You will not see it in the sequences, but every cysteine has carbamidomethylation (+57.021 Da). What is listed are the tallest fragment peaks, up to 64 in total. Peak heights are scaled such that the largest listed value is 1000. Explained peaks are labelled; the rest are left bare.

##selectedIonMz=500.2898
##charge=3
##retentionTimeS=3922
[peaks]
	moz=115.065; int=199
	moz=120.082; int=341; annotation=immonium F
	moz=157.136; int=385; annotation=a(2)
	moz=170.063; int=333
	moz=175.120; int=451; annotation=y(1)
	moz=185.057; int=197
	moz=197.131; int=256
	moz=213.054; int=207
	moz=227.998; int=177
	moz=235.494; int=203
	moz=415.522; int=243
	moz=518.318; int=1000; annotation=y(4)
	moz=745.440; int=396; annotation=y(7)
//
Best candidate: AISGPTVQGGLPVFR
Reliability: toss-up
Next best: none

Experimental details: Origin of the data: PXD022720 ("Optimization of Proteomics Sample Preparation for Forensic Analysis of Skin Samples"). Sample origin: Homo sapiens. The sample: material: epidermal skin (pooled from donors); extract: ProteaseMAX surfactant; time: 16 h trypsin digestion; digestion temperature: 37 °C. Protein digestion was performed with trypsin. Measurements were performed with Q Exactive as the instrument.